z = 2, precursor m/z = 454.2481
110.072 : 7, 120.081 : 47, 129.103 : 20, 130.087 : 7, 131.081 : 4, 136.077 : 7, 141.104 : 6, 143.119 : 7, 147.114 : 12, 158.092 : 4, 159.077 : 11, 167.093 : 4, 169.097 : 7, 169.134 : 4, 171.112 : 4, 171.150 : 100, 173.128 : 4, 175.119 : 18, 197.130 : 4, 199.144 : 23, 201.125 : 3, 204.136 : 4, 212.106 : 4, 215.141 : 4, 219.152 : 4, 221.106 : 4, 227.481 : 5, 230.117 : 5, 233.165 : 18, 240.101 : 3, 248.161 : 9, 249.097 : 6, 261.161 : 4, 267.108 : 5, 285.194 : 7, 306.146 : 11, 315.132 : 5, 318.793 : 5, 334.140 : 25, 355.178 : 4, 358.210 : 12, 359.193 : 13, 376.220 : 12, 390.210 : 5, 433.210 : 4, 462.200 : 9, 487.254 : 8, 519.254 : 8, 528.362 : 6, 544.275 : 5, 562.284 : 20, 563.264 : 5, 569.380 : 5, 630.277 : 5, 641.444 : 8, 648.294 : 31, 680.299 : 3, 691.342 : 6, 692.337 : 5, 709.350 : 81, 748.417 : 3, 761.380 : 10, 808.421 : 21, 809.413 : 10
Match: VVFE[Carbamidomethyl]QTK
Confidence in the match: 90%
Runners-up: none
Modified residues: carbamidomethylation on E4
Calculated mass: 906.4811 Da
Share of listed intensity explained: 62%
Backbone bonds with an ion: 6 of 6
Protein: Triosephosphate isomerase (TPI1, P60174)
Protein positions: 143-149
Observed mass: 906.482 Da
Labelled peaks:
110.072 : 7 ?, 120.081 : 47 Imm-F, 129.103 : 20 y1-H2O+, 130.087 : 7 y1-NH3+, 131.081 : 4 ?, 136.077 : 7 ?, 141.104 : 6 ?, 143.119 : 7 ?, 147.114 : 12 y1+, 158.092 : 4 ?, 159.077 : 11 ?, 167.093 : 4 ?, 169.097 : 7 ?, 169.134 : 4 ?, 171.112 : 4 ?, 171.150 : 100 a2+, 173.128 : 4 ?, 175.119 : 18 ?, 197.130 : 4 ?, 199.144 : 23 b2+, 201.125 : 3 ?, 204.136 : 4 ?, 212.106 : 4 ?, 215.141 : 4 ?, 219.152 : 4 ?, 221.106 : 4 ?, 227.481 : 5 ?, 230.117 : 5 ?, 233.165 : 18 ?, 240.101 : 3 ?, 248.161 : 9 y2+, 249.097 : 6 ?, 261.161 : 4 ?, 267.108 : 5 ?, 285.194 : 7 ?, 306.146 : 11 internal-FE[Carbamidomethyl]-CO, 315.132 : 5 internal-E[Carbamidomethyl]Q, 318.793 : 5 ?, 334.140 : 25 internal-FE[Carbamidomethyl], 355.178 : 4 y5++, 358.210 : 12 y3-H2O+, 359.193 : 13 y3-NH3+, 376.220 : 12 y3+, 390.210 : 5 ?, 433.210 : 4 internal-VFE[Carbamidomethyl], 462.200 : 9 internal-FE[Carbamidomethyl]Q, 487.254 : 8 ?, 519.254 : 8 ?, 528.362 : 6 ?, 544.275 : 5 y4-H2O+, 562.284 : 20 y4+, 563.264 : 5 ?, 569.380 : 5 ?, 630.277 : 5 ?, 641.444 : 8 ?, 648.294 : 31 ?, 680.299 : 3 ?, 691.342 : 6 y5-H2O+, 692.337 : 5 ?, 709.350 : 81 y5+, 748.417 : 3 ?, 761.380 : 10 b6+, 808.421 : 21 y6+, 809.413 : 10 ?

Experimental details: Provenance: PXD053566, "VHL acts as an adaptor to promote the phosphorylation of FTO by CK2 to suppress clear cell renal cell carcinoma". Sample: Homo sapiens. The digest was prepared with trypsin. Measured on Q Exactive HF (HCD).